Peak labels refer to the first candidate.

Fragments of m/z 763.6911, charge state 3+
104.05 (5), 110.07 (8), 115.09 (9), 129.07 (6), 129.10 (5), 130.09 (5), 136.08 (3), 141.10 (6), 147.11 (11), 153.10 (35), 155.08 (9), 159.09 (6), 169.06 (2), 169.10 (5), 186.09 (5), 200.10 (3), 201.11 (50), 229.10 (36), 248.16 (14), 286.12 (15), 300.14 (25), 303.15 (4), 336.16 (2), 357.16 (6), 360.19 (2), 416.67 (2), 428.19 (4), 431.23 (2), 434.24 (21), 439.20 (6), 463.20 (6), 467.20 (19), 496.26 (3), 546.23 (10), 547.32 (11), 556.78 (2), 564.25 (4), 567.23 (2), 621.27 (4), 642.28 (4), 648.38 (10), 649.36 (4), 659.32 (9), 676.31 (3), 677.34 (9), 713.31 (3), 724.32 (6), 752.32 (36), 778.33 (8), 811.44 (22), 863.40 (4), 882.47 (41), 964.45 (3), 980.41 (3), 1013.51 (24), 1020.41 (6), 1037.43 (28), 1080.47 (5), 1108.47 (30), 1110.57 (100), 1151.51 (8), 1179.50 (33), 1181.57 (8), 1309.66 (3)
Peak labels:
y1	147.11
y2	248.16
y3	434.24
y4	547.32
y5	648.38
y6	811.44
y7	882.47
y8	1013.51
y9	1110.57
y12	1309.66
b2	186.09
b5	467.20
b6	564.25
b7	621.27
b8	752.32
b10	980.41
b11	1037.43
b12	1108.47
b13	1179.50
y1-H2O	129.10
y1-NH3	130.09
b2-NH3	169.06
b9-NH3^2	416.67
b11-NH3	1020.41
a5	439.20
a8	724.32
a12	1080.47
a13	1151.51
int GA	129.07
int AP-CO	141.10
int PG	155.08
int AP	169.10
int GAA	200.10
int MP-CO	201.11
int MP	229.10
int PGM	286.12
int APM	300.14
int AYT	336.16
int PMGA	357.16
int PMGAA	428.19
int PMAY	463.20
int PMAYTL	677.34
Imm-M	104.05
Imm-H	110.07
Imm-Y	136.08
Imm-W	159.09
Candidates, best first:
- ANSGHPGMPMGAAPMAYTLWTK, 99%
PTMs: none
Calculated mass: 2288.0541 Da
Precursor mass error: -1.1 ppm
Share of listed intensity explained: 85%
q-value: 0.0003
Protein: Transketolase (tkt, P45694)
Residues: 23-44
Taxon: Bacillus subtilis
Precursor neutral mass: 2288.051 Da
Order taken from the database: A1-N2, S3-H5, P9-M10

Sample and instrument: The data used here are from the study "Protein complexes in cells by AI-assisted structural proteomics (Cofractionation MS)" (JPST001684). In terms of species, the sample is from Bacillus subtilis subsp. subtilis str. 168. The protease here was trypsin. Spectrometer: Q Exactive.